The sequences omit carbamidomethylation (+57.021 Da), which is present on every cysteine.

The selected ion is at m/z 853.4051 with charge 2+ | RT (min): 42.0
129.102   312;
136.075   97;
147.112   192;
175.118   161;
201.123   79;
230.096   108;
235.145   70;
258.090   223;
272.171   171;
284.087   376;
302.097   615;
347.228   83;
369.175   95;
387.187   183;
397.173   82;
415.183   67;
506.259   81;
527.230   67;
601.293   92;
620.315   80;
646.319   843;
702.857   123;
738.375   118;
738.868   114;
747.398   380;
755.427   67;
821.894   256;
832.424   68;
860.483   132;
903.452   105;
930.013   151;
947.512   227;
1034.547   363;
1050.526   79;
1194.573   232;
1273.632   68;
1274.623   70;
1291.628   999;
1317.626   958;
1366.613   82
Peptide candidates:
1. EGDLPCSSISQNATVK - confident, 99%
Mods: only the fixed ones
Elemental formula: C69H116N20O28S
Monoisotopic mass: 1704.7989 Da
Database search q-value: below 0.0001
Neutral mass: 1704.796 Da
Order not fixed by the main ion series: E1-D3, S10-A13, T14-V15
Fragment annotation:
mz,ion
129.102,y1-H2O+
147.112,y1+
201.123,internal SI
230.096,internal PC-CO
258.090,internal PC
284.087,b3-H2O+
302.097,b3+
347.228,y3+
387.187,a4+
397.173,b4-H2O+
415.183,b4+
646.319,y12++
702.857,y13++
747.398,y7+
860.483,y8+
947.512,y9+
1034.547,y10+
1194.573,y11+
1291.628,y12+

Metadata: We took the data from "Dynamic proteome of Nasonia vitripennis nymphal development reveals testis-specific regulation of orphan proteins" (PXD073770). Material from Nasonia vitripennis was analysed. Protease for the digest: trypsin. The mass spectrometer was Q Exactive HF.